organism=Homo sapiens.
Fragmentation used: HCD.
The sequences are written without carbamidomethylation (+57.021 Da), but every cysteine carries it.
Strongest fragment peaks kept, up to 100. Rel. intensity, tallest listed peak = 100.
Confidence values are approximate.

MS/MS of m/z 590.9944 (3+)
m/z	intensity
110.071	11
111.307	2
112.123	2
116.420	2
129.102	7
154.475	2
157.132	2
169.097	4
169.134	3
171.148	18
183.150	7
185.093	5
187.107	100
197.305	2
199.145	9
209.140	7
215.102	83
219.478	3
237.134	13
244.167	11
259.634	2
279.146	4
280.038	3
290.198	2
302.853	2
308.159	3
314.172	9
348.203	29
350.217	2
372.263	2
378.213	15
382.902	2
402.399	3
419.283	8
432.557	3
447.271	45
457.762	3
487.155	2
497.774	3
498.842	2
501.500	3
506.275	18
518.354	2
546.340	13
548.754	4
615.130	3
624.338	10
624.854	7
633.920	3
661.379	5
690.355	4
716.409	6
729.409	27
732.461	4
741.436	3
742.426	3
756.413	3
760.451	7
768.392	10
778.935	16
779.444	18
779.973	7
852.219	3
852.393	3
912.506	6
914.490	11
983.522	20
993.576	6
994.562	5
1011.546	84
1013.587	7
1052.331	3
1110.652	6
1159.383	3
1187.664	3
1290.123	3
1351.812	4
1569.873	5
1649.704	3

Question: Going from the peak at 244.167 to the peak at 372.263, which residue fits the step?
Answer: Subtraction gives 128.096, which matches the residue mass of lysine (K) (128.095).

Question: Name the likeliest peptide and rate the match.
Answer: N[Deamidated]VVPIHVPPTTENKPK
Reliability: secure
Alternative assignments: none in contention

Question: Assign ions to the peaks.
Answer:
244.17	y2
372.26	y3
914.49	y8
1011.55	y9
506.28	y9++
624.34	y11++
729.41	y13++
778.94	y14++
215.10	b2
314.17	b3
661.38	b6
129.10	y1-H2O
742.43	b7-H2O
187.11	a2
171.15	internal-VV-CO
199.15	internal-VV
209.14	internal-HV-CO
237.13	internal-HV
348.20	internal-PIH
350.22	internal-IHV
447.27	internal-VPIH
110.07	imm. H
779.44	y14++ 13C